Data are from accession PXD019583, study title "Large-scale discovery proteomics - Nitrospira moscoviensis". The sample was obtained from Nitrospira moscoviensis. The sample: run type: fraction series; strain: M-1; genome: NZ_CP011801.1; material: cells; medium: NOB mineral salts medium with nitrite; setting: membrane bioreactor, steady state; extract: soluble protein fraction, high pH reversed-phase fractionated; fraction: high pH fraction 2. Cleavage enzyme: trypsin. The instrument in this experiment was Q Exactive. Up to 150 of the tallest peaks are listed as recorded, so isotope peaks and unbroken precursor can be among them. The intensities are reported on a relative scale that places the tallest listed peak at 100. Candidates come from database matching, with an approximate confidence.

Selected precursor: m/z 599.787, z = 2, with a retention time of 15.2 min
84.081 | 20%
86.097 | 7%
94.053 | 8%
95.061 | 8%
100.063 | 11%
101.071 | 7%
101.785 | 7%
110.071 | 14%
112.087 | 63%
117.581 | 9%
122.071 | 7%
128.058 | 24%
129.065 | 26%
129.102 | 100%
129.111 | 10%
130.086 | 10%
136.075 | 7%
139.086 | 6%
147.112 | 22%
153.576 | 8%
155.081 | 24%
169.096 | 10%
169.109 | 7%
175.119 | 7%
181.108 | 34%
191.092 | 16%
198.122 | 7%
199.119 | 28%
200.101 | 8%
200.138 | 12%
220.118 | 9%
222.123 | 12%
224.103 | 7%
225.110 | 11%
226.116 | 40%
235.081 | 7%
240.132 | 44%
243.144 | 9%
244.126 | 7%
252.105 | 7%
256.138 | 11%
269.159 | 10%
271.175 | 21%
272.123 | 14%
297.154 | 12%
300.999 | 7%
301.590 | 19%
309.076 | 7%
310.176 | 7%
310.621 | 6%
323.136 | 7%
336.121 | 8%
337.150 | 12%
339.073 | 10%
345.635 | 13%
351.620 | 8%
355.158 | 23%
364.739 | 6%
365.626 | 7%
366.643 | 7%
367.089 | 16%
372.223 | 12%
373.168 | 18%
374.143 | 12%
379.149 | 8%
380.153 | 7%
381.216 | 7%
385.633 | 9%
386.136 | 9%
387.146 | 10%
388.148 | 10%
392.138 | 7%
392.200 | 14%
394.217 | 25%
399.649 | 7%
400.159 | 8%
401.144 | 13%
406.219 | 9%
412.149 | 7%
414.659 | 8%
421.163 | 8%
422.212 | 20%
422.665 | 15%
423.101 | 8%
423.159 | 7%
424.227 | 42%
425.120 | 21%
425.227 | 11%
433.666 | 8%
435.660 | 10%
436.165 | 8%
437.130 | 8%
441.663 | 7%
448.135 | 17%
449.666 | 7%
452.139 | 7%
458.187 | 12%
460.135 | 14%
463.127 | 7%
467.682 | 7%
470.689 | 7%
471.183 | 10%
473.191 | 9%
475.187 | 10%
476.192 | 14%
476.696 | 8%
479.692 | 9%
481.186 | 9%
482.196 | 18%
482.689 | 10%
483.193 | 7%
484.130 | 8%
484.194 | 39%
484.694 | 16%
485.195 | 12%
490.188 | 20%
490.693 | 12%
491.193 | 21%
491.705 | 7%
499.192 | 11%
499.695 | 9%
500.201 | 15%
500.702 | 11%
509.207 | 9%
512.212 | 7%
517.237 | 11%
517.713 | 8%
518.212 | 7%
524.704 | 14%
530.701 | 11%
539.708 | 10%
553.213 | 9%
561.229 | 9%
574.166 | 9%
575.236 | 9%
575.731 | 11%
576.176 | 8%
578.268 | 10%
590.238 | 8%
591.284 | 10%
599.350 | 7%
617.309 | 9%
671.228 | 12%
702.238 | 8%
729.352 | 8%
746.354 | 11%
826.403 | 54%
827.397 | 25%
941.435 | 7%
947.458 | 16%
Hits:
* EKDPGYQAYK, 90%
Calculated monoisotopic mass: 1197.5666 Da | Cleavages seen: 6 of 9 | Taxon: Nitrospira moscoviensis | Measured neutral mass: 1197.559 Da
Explained peaks: 147.11 y1; 310.18 y2; 381.22 y3; 729.35 y6; 826.40 y7; 941.44 y8; 373.17 b3; 129.10 y1-H2O; 130.09 y1-NH3; 240.13 b2-H2O; 355.16 b3-H2O; 337.15 b6-NH3++; 591.28 p-NH3++; 84.08 imm. K-NH3; 101.07 imm. Q; 136.08 imm. Y